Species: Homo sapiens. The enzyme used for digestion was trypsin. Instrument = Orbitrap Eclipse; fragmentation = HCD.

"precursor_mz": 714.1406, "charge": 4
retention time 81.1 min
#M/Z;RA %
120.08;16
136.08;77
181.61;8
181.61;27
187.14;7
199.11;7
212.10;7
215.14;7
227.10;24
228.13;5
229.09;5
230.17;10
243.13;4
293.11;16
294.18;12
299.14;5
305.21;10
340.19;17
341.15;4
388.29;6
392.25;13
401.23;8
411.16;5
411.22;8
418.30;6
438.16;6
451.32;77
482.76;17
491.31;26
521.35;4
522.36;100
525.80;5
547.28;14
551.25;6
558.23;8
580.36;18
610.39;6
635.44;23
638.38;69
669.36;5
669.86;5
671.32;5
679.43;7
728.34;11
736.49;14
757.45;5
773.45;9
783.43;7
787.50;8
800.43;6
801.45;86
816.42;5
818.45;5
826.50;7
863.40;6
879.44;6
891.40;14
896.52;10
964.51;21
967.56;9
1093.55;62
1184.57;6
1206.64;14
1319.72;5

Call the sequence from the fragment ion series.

The neutral mass calculated from the precursor m/z 714.1406 and charge 4+ is 2852.533 Da.

Series: y; read from: C-terminus; start: water plus a proton (19.018):
y1 451.32: +432.30 = K(+304.21)
y2 522.36: +71.04 = A
y3 635.44: +113.08 = L/I
y4 736.49: +101.05 = T
y5 896.52: +160.03 = C(+57.02)
y6 967.56: +71.04 = A
Last y ion to whole peptide (MH+): 1885.98 = an unresolved gap

b ladder (N-terminus first), start = proton (1.007):
b1 392.25: +391.24 = S with the terminal +304.21
b2 491.31: +99.06 = V
b3 638.38: +147.07 = F
b4 801.45: +163.07 = Y
b5 964.51: +163.06 = Y
b6 1093.55: +129.04 = E
b7 1206.64: +113.09 = L/I
b8 1319.72: +113.08 = L/I

From b 1319.72, y 967.56 and the neutral mass: 567.27 = an unresolved gap

Sequence with mass gaps: (tmtpro)-SVFYYELL[567.27 Da]AC(cam)TLAK(tmtpro). Read L as L or I.

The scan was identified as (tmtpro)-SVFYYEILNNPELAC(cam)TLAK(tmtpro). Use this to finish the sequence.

NNPEL weighs 567.265, for the gap of 567.27.
Whole peptide: calculated 2852.528 Da, measured 2852.533.

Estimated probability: 99%
Fragment ions:
imm. F 120.08
imm. Y 136.08
int. TL-CO 187.14
int. PE-CO 199.11
int. NP 212.10
int. TL 215.14
int. PE 227.10
int. LN 228.13
int. NN 229.09
int. EI 243.13
int. YE 293.11
whole tag 305.21
int. PEL 340.19
int. NPE 341.15
b1 392.25
int. PELA 411.22
y1 451.32
b2 491.31
y2 522.36
a3 610.39
y3 635.44
b3 638.38
y4 736.49
a4 773.45
b4-H2O 783.43
b4 801.45
y5 896.52
b5 964.51
y6 967.56
b6 1093.55
b7 1206.64
b8 1319.72